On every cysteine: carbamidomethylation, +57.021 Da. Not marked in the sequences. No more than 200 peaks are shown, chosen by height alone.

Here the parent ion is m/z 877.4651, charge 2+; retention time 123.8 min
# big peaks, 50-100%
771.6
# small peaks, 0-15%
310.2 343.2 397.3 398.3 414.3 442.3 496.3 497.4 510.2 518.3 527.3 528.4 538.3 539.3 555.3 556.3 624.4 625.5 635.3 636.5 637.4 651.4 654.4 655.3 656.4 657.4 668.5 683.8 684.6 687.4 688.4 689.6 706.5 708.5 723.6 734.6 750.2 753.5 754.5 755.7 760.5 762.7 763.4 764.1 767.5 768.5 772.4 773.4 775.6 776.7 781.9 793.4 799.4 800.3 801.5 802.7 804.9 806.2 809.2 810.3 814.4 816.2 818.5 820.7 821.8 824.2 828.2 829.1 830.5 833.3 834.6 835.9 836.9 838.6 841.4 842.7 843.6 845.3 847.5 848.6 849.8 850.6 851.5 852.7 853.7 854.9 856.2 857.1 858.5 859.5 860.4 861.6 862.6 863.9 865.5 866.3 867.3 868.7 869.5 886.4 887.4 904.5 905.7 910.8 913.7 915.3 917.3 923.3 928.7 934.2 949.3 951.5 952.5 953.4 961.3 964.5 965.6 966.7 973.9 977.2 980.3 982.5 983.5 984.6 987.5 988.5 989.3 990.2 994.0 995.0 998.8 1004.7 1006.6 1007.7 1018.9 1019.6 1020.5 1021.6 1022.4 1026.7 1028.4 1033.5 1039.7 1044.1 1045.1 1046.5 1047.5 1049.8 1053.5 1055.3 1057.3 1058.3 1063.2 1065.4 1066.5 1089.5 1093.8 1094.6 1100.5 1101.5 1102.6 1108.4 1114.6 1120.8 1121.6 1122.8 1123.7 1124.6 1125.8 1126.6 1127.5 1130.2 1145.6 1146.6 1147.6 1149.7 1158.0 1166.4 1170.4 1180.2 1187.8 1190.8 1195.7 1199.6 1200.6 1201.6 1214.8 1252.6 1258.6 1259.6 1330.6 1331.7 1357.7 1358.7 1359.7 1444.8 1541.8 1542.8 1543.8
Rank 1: LVPNMVLTDFQVSYK
Reliability: confident
Modified residues: none
Theoretical neutral mass: 1752.9120 Da
Precursor error: +2.1 ppm
Intensity explained: 50%
Bond coverage: 3 of 14
Identified fragments:
y8	987.5
y9	1100.5
y10	1199.6
b6	654.4
y13^2+ or y6	771.6
b6 isotope	655.3
y8 isotope	988.5
y9 isotope	1101.5
y10 isotope	1200.6

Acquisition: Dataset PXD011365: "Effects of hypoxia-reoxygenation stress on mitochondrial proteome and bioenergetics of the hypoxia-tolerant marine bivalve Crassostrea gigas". organism=Magallana gigas. The sample: material: gill mitochondria; extract: phosphoprotein-enriched mitochondrial proteins. The digestion used trypsin. MS2 fragmentation method: CID. MS2 resolution: low (0.5 m/z tolerance).